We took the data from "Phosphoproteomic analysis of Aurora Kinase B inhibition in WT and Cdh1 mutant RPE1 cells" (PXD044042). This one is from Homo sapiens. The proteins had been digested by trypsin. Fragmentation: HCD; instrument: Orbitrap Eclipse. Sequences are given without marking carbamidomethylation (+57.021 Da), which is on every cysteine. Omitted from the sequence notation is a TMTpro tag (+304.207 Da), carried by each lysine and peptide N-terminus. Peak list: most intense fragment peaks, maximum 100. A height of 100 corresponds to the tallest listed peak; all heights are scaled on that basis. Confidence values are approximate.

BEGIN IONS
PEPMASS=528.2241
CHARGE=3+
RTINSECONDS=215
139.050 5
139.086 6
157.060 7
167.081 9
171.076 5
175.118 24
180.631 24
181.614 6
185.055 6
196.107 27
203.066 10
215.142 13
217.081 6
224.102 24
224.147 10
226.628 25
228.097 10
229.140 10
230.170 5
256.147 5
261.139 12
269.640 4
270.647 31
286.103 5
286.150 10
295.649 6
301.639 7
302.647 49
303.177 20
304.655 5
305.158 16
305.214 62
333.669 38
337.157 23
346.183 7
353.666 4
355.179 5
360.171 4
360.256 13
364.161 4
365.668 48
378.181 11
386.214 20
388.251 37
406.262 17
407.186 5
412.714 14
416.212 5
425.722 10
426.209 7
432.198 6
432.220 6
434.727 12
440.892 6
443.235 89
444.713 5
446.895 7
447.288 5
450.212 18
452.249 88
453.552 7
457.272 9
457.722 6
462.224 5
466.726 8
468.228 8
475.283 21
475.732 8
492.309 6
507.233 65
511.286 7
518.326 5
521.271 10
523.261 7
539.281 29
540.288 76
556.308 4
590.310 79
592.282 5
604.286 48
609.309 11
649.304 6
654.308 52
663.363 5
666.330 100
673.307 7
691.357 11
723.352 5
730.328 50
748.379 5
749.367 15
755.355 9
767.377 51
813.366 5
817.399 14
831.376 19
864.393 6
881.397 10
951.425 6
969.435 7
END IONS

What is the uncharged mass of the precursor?
The expression (m/z − 1.00728) × 3 evaluates to 1581.650 Da.

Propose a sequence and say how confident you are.
M[Oxidation]SDTGS[Phospho]PGM[Oxidation]QR
Certainty: 0.99

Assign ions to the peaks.
175.118: y1; 270.647: y5-CH4SO^2; 286.150: y2-NH3; 302.647: y5^2; 303.177: y2; 305.214: intact tag; 337.157: y6-H3PO4^2; 365.668: y7-H3PO4^2; 386.214: y3-CH4SO; 443.235: y4-CH4SO; 450.212: y3; 452.249: b1; 475.283: b2-CH4SO; 507.233: y4; 511.286: a2; 521.271: b2-H2O; 539.281: b2; 540.288: y5-CH4SO; 590.310: b3-CH4SO; 604.286: y5; 654.308: b3; 673.307: y6-H3PO4; 691.357: b4-CH4SO; 730.328: y7-H3PO4; 748.379: b5-CH4SO; 755.355: b4; 831.376: y8-H3PO4; 881.397: b6-H3PO4

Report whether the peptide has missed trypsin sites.
No missed sites.

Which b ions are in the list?
b1, b2, b3 and b4.

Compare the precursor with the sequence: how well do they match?
The mass error is +1.0 ppm, as the calculated m/z is 528.2236.

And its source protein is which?
Kinesin-like protein KIF1B (KIF1B, O60333), residues 1449 to 1459.